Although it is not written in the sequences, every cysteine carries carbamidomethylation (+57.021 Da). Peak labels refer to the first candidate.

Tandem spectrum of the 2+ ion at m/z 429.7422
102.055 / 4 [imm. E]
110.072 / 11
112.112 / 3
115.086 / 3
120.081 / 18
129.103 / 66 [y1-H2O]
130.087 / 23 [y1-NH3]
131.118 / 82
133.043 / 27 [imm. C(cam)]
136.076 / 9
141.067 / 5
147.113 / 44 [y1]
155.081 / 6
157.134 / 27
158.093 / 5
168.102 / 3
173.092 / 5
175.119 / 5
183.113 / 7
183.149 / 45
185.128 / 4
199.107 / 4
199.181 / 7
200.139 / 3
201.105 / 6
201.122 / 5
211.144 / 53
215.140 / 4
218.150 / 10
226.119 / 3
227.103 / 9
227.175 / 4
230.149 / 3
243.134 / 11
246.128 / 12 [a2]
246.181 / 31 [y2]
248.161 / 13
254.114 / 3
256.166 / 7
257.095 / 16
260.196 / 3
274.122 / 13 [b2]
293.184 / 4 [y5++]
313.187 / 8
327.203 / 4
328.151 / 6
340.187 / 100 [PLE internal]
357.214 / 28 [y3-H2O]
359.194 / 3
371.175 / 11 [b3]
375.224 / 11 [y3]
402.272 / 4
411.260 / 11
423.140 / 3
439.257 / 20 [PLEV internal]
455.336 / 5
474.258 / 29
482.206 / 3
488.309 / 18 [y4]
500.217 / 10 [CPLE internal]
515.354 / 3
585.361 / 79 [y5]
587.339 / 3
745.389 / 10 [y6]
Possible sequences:
1) ICPLEVK [high]
Monoisotopic mass: 857.4681 Da | Precursor mass error: +2.1 ppm | Intensity explained: 52% | Bonds covered: 6 of 6

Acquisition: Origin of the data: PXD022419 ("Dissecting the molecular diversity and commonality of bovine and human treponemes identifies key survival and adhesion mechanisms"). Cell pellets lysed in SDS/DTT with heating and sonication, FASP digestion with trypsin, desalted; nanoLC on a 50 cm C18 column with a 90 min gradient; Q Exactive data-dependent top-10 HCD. Recorded for this sample: organism: Treponema pedis; material: cell pellet. Protease used: trypsin. Source instrument: Q Exactive.